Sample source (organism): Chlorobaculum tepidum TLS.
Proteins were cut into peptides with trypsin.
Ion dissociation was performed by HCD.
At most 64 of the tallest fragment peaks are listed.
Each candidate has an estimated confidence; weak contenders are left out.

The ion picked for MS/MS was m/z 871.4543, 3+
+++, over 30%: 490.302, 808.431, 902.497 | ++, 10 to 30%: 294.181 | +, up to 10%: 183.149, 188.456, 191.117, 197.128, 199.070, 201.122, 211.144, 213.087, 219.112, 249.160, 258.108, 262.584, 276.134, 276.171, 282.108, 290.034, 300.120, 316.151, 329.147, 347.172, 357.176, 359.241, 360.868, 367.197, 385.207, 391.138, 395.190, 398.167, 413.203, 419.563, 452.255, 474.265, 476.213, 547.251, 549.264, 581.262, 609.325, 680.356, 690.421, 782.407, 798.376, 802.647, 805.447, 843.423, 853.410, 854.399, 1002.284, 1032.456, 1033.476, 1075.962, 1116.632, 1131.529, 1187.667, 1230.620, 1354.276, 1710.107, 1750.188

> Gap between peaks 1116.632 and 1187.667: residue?
Gap 71.035: alanine (A), residue mass 71.037.

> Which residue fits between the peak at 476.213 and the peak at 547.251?
For a gap of 71.038, the match is alanine (A), with residue mass 71.037.

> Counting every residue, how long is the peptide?
24 residues in total.

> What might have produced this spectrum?
AFQEASTVESVYIATLPDSIPVFK
How sure: 0.99

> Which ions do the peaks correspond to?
{"LP-28 internal": 183.149, "a2": 191.117, "y3^2+": 197.128, "TV internal": 201.122, "LP internal": 211.144, "PD internal": 213.087, "b2": 219.112, "QE internal": 258.108, "FQ internal": 276.134, "y2-18": 276.171, "PDS-18 internal": 282.108, "y2": 294.181, "PDS internal": 300.120, "VES internal": 316.151, "QEA internal": 329.147, "b3": 347.172, "LPDS internal": 413.203, "b4": 476.213, "y4": 490.302, "b5": 547.251, "PDSIPV internal": 609.325, "y6": 690.421, "y7": 805.447, "y8": 902.497, "b10-18": 1032.456, "y10": 1116.632, "b11-18": 1131.529, "y11": 1187.667}